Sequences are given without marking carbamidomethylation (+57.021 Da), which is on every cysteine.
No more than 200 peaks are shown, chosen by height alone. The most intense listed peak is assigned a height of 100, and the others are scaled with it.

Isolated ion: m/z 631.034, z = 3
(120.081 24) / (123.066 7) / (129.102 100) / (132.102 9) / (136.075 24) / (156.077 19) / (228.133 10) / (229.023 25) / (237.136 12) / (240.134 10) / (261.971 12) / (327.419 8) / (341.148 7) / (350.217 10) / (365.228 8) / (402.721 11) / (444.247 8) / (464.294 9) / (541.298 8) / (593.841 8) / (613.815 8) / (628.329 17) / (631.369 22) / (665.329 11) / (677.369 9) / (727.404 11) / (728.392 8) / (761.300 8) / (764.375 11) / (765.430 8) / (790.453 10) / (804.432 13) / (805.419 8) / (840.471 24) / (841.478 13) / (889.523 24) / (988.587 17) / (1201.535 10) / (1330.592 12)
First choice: KHVVPNEVVVQRLFQV (confidence 0.90)
Chemical formula: C87H143N25O22
Share of listed intensity explained: 22%
Bond coverage: 6 of 15
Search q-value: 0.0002
Observed mass: 1890.080 Da
Order taken from the database: K1-V3, P5-E7, Q11-V16
Marked peaks: Imm-F = 120.081, y2-H2O = 228.133, b3 = 365.228, b7 2+ = 402.721, b4 = 464.294, y6 = 790.453, b7 = 804.432, y7 = 889.523, y8 = 988.587

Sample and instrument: Sample from Homo sapiens. Conditions of this sample: material: frontal cortex; clinical group: Alzheimer's disease. Proteins were subjected to digestion with Lys-N. Acquisition: HCD on Orbitrap Eclipse.